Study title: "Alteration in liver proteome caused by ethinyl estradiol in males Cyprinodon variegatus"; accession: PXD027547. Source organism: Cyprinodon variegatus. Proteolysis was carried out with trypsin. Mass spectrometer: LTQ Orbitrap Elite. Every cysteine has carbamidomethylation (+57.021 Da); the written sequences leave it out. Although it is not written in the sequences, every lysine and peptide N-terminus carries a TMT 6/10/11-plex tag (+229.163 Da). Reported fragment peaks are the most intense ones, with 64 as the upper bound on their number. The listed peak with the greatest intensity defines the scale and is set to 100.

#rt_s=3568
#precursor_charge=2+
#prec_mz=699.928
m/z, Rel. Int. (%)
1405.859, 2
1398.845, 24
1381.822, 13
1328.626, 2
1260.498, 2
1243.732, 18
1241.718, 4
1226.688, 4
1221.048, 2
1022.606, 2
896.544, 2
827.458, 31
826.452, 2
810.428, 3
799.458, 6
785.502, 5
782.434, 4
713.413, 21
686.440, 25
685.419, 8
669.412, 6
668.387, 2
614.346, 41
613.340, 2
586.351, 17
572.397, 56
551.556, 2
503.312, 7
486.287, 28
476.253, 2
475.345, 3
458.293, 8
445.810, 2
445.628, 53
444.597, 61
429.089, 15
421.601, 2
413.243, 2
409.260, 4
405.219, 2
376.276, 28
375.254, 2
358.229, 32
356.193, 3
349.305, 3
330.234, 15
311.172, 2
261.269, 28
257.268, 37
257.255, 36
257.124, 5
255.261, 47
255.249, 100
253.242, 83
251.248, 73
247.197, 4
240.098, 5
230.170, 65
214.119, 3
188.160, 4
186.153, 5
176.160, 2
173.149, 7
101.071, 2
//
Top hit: QQQVNPVK
Posterior probability: 99%
Other contenders: n/a
Mods: only the fixed ones; Theoretical neutral mass: 1397.8396 Da; Cleavages seen: 7 of 7; Measured neutral mass: 1397.841 Da
Annotated peaks:
- Imm-Q, 101.07
- cleaved tag, 230.17
- internal VNP, 311.17
- a1+, 330.23
- internal QQV, 356.19
- b1+, 358.23
- y1+, 376.28
- a2+, 458.29
- y2+, 475.35
- b2+, 486.29
- y3+, 572.40
- a3+, 586.35
- b3+, 614.35
- y4-NH3+, 669.41
- a4+, 685.42
- y4+, 686.44
- b4+, 713.41
- y5+, 785.50
- a5+, 799.46
- b5-NH3+, 810.43
- b5+, 827.46
- y6-NH3+, 896.54
- precursor+, 1398.85